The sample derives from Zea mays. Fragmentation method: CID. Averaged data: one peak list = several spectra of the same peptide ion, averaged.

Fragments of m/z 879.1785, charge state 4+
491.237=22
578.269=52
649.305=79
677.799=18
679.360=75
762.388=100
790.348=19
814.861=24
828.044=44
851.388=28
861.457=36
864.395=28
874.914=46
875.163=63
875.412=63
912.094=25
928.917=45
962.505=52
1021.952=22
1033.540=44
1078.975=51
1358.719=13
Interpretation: SLHTFDSHEAEVFQVEWNPNLATVLASSAADK (prob. 0.90)
Mods: none | Elemental formula: C156H233N41O52 | Share of listed intensity explained: 88% | Bonds covered: 12 of 31 | Order not fixed by the main ion series: S1-Q14, P19-L21, S28-K32
Ions assigned: 762.388 is y8, 649.305 is y7, 679.360 is y14++, 875.163 is precursor-NH3++++ iso1, 875.412 is precursor-NH3++++ iso2, 962.505 is y10, 578.269 is y6, 1078.975 is b18++, 874.914 is precursor-NH3++++, 928.917 is b16++, 1033.540 is y11, 861.457 is y9, 851.388 is b22+++, 864.395 is b15++, 814.861 is b14++, 1021.952 is b17++, 491.237 is y5